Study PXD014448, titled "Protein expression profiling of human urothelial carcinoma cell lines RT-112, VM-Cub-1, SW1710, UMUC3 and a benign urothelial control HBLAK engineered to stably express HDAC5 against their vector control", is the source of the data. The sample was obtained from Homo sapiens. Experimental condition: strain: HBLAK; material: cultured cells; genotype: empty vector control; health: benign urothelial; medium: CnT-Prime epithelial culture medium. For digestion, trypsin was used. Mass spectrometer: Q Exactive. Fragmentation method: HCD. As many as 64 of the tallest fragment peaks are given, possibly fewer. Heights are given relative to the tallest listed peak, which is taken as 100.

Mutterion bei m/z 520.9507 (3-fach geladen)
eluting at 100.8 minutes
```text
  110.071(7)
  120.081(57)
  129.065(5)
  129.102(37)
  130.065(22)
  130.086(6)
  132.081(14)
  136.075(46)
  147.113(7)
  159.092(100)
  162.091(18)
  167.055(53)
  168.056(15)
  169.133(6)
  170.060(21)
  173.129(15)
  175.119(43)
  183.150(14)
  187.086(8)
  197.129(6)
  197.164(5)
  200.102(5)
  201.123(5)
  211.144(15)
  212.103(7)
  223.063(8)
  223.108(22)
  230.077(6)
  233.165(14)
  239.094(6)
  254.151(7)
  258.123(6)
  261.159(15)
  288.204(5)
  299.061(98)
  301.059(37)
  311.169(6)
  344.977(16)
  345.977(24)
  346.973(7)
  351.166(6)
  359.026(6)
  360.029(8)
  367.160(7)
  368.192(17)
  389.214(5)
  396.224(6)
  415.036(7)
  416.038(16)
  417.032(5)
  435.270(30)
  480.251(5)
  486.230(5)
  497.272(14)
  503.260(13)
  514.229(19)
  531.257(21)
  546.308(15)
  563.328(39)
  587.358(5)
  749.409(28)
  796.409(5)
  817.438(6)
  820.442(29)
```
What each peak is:
175.119 → y1 +R
288.204 → y2 +L
435.270 → y3 +F
563.328 → y4 +Q
749.409 → y5 +W
820.442 → y6 +A
212.103 → b2 +NP
311.169 → b3 +V
368.192 → b4 +G
531.257 → b5 +Y
546.308 → y4-NH3
351.166 → b4-NH3
514.229 → b5-NH3
503.260 → a5
169.133 → PV-CO internal
183.150 → PL-CO internal
197.129 → PV internal
211.144 → PL internal
233.165 → FL-CO internal
254.151 → PVG internal
258.123 → AW internal
261.159 → FL internal
120.081 → immonium F
136.075 → immonium Y
159.092 → immonium W
Peptide call: NPVGYPLAWQFLR
Probability correct: 99%
Could also be: none
Modified residues: none
Molecular formula: C76H109N19O17
Precursor error: +3.4 ppm
Share of listed intensity explained: 50%
Protein: Endoplasmic reticulum aminopeptidase 1 (ERAP1, Q9NZ08)